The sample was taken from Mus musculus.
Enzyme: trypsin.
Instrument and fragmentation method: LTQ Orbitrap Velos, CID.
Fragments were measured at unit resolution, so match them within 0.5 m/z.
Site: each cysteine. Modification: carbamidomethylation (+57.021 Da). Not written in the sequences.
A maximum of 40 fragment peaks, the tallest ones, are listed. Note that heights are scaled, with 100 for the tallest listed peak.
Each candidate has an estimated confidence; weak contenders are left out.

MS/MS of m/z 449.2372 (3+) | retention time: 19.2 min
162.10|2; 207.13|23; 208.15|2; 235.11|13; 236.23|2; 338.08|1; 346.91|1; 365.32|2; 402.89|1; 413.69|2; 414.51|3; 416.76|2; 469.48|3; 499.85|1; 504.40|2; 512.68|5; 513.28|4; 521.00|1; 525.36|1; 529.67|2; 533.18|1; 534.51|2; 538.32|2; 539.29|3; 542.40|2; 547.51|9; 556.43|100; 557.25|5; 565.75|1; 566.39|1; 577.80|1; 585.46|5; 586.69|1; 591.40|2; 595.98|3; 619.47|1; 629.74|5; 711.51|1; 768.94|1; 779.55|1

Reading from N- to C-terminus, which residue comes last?
K (lysine).

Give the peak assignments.
y11 2+	556.43
a2	207.13
b2	235.11
y10 2+	512.68
y12 2+	629.74
y9 2+	469.48

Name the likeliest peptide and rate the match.
SFSSASSTSHLVK(+8)
Assignment confidence: very strong, 99%
Close rivals: none

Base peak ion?
m/z 556.43 is y11 2+: the last 11 residues (SSASSTSHLVK), charge 2+.

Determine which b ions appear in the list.
b2.

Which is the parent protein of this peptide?
Methylcytosine dioxygenase TET1 (Tet1, Q3URK3), residues 1753 to 1765.